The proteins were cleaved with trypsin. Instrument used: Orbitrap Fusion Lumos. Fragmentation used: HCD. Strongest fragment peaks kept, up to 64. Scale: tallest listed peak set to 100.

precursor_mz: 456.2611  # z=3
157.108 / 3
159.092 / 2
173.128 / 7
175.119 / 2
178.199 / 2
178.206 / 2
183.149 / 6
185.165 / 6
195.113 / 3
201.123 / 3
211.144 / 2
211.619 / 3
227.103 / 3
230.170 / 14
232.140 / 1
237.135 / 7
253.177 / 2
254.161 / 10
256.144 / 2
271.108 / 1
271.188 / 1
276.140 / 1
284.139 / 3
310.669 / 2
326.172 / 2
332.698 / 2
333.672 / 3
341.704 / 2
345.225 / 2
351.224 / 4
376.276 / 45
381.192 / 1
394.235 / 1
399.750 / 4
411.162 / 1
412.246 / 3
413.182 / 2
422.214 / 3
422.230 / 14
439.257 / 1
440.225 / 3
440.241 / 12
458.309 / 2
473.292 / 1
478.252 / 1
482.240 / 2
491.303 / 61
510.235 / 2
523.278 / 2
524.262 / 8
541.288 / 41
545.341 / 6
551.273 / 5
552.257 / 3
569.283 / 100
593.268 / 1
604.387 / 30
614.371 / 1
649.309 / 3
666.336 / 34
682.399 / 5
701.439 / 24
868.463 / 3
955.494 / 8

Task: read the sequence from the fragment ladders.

Neutral precursor mass: 1365.761 Da, from m/z 456.2611 at charge 3+.

y series read C-terminus first; origin at water plus a proton (19.018):
y1 376.276: +357.258 = K(+229.16)
y2 491.303: +115.027 = D
y3 604.387: +113.084 = L/I
y4 701.439: +97.052 = P
Gap between the last y ion and the whole peptide (MH+): 665.33 = a stretch of undetermined residues

Start at 1.007 (a proton) and follow the b series from the N-terminus:
b2 254.161: +253.154 = a gap (could be P + R, in either order)
b3 440.241: +186.080 = W
b4 569.283: +129.042 = E
b5 666.336: +97.053 = P

Together the steps give [253.154 Da]WEPPLDK(tmt), with each open stretch written as its mass. Any L could be I.

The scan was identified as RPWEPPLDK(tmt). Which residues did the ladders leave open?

RP accounts for the 253.154 gap (calc. 253.154).
Calculated mass 1365.761 Da; observed 1365.761 Da.

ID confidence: 99%
Peak assignments:
| m/z | ion |
|---|---|
| 159.092 | immonium W |
| 183.149 | int PL-CO |
| 195.113 | int PP |
| 211.144 | int PL |
| 211.619 | b3-H2O²⁺ |
| 227.103 | int EP |
| 230.170 | whole tag |
| 237.135 | b2-NH3 |
| 254.161 | b2 |
| 256.144 | int PW-CO |
| 276.140 | b4-H2O²⁺ |
| 284.139 | int PW |
| 326.172 | int PLD |
| 333.672 | b5²⁺ |
| 351.224 | y4²⁺ |
| 376.276 | y1 |
| 399.750 | y5²⁺ |
| 412.246 | a3 |
| 413.182 | int PWE |
| 422.230 | b3-H2O |
| 440.241 | b3 |
| 473.292 | y2-H2O |
| 491.303 | y2 |
| 510.235 | int PWEP |
| 541.288 | a4 |
| 551.273 | b4-H2O |
| 552.257 | b4-NH3 |
| 569.283 | b4 |
| 604.387 | y3 |
| 649.309 | b5-NH3 |
| 666.336 | b5 |
| 701.439 | y4 |